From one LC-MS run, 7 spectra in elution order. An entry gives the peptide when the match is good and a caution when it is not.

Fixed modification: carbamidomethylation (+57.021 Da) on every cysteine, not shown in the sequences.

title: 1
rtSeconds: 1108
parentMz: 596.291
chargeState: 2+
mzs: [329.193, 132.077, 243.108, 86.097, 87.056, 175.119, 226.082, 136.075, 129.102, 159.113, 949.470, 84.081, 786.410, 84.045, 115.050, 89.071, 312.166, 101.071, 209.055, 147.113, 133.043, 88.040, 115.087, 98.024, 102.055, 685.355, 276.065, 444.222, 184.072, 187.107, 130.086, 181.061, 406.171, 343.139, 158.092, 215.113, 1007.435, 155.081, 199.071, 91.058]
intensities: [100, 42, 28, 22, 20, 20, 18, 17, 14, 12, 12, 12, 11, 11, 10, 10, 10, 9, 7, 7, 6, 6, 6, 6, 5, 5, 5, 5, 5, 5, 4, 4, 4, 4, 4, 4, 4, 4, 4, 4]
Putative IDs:
* NQYTQVDPAR - 80%
Observed mass: 1190.567 Da
Assignments: 175.119 -> y1, 685.355 -> y6, 786.410 -> y7, 949.470 -> y8, 243.108 -> b2, 406.171 -> b3, 158.092 -> y1-17, 226.082 -> b2-17, 87.056 -> a1, 215.113 -> a2, 84.045 -> imm. Q-17, 88.040 -> imm. D, 101.071 -> imm. Q, 136.075 -> imm. Y

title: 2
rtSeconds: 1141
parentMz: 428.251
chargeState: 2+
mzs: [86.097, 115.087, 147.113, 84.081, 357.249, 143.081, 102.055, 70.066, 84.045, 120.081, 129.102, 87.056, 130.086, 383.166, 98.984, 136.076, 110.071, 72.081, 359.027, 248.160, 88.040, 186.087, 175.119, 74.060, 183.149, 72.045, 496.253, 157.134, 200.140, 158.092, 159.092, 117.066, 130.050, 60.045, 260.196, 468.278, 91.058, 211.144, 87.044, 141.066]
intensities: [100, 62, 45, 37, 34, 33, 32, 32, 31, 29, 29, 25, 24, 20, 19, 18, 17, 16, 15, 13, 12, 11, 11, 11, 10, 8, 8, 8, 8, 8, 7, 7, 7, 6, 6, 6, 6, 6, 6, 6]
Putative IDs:
* AANLEPLK - 55%
Observed mass: 854.487 Da
Assignments: 147.113 -> y1, 260.196 -> y2, 357.249 -> y3, 143.081 -> b2, 129.102 -> y1-18, 130.086 -> y1-17, 468.278 -> y4-18, 115.087 -> a2, 158.092 -> internal-AN-28, 183.149 -> internal-PL-28, 186.087 -> internal-AN, 211.144 -> internal-PL, 70.066 -> imm. P, 84.045 -> imm. E-18, 84.081 -> imm. K-17, 86.097 -> imm. L/I, 87.056 -> imm. N, 102.055 -> imm. E

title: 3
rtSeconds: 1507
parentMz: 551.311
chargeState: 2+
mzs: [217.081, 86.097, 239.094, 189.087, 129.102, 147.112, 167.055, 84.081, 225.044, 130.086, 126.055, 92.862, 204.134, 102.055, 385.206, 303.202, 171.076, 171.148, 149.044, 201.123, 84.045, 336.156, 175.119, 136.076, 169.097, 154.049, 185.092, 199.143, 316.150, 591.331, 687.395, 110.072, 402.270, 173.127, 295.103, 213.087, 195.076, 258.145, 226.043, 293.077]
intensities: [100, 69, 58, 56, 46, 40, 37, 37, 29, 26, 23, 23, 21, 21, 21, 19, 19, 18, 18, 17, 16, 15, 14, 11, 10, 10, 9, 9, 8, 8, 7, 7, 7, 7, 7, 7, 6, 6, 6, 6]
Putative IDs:
* SEVVEGVVVGK - 95%
PTMs: none | Chemical formula: C48H84N12O17 | Observed mass: 1100.607 Da
Assignments: 147.112 -> y1, 204.134 -> y2, 303.202 -> y3, 402.270 -> y4, 687.395 -> y7, 217.081 -> b2, 316.150 -> b3, 129.102 -> y1-18, 130.086 -> y1-17, 189.087 -> a2, 385.206 -> internal-VVEG, 84.045 -> imm. E-18, 84.081 -> imm. K-17, 102.055 -> imm. E

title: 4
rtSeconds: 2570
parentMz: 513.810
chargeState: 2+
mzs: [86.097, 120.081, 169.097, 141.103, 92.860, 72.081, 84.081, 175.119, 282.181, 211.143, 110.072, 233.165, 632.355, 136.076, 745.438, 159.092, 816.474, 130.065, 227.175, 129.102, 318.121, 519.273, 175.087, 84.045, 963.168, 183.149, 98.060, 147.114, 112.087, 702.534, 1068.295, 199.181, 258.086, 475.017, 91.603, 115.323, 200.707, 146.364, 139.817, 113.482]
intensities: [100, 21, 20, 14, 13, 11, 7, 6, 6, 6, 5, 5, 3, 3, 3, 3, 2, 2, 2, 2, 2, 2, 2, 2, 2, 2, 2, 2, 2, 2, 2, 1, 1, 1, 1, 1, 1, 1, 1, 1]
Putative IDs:
* LPALLALCR - 80%
Observed mass: 1025.605 Da
Assignments: 175.119 -> y1, 519.273 -> y4, 632.355 -> y5, 745.438 -> y6, 816.474 -> y7, 211.143 -> b2, 282.181 -> b3, 318.121 -> y2-17, 183.149 -> a2, 141.103 -> internal-PA-28, 169.097 -> internal-PA, 199.181 -> internal-LL-28, 227.175 -> internal-LL, 86.097 -> imm. L/I, 112.087 -> imm. R-17

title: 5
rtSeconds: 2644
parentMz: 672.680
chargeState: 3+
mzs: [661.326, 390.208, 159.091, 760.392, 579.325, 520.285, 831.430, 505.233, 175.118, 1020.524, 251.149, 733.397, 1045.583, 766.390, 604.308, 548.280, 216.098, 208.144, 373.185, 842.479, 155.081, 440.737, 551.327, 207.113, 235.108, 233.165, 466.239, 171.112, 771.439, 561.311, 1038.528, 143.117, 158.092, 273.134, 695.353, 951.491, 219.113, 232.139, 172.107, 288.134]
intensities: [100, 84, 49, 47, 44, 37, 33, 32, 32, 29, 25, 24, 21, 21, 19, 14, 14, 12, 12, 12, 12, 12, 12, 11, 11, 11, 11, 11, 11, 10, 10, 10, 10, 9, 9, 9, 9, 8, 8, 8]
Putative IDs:
* QFTAIFVGGGSMVAGEAVFK - 60%
Observed mass: 2015.018 Da
Assignments: 951.491 -> y9, 1038.528 -> y10, 548.280 -> y11^2+, 561.311 -> b5, 1020.524 -> y10-18

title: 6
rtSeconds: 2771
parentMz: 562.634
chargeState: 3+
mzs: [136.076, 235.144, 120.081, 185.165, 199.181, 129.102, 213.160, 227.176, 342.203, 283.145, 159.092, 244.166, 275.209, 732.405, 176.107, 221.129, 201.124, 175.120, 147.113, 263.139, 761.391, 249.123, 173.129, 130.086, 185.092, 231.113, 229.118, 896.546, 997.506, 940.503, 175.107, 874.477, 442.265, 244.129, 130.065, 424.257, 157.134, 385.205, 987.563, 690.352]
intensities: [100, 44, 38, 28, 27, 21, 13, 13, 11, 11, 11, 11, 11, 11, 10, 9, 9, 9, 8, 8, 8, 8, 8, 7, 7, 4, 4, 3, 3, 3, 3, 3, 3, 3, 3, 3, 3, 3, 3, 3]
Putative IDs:
* VYFTTSLLANWDKK - 95%
PTMs: none | Chemical formula: C80H120N18O22 | Observed mass: 1684.880 Da
Assignments: 147.113 -> y1, 275.209 -> y2, 690.352 -> y5, 761.391 -> y6, 874.477 -> y7, 987.563 -> y8, 263.139 -> b2, 129.102 -> y1-18, 130.086 -> y1-17, 235.144 -> a2, 173.129 -> internal-SL-28, 199.181 -> internal-LL-28, 201.124 -> internal-SL, 221.129 -> internal-FT-28, 227.176 -> internal-LL, 231.113 -> internal-FT-18, 244.129 -> internal-DK, 249.123 -> internal-FT, 120.081 -> imm. F, 136.076 -> imm. Y, 159.092 -> imm. W

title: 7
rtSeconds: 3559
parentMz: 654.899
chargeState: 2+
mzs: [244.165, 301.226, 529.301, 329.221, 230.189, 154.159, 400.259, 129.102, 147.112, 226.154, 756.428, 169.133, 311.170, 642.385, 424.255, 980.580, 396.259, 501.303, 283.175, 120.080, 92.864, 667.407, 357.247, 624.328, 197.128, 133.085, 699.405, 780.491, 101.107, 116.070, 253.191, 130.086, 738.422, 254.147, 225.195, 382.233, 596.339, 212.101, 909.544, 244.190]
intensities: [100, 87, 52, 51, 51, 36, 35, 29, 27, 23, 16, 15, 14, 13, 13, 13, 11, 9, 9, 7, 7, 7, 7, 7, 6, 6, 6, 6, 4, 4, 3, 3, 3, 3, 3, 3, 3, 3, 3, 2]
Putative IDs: unidentified
Observed mass: 1307.783 Da

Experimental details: Microbial communities from a methane-fed bioreactor using selenate as the electron acceptor were studied to link community members to methane oxidation and selenate reduction. Metagenomes from biological replicates served as the protein database for metaproteomic detection of expressed proteins. The sample: organism: bioreactor microbial community (Methylocystis, Pseudoxanthomonas, Meiothermus); treatment: methane with selenate as electron acceptor. Protease used: trypsin. Instrument: Q Exactive Plus; fragmentation: HCD.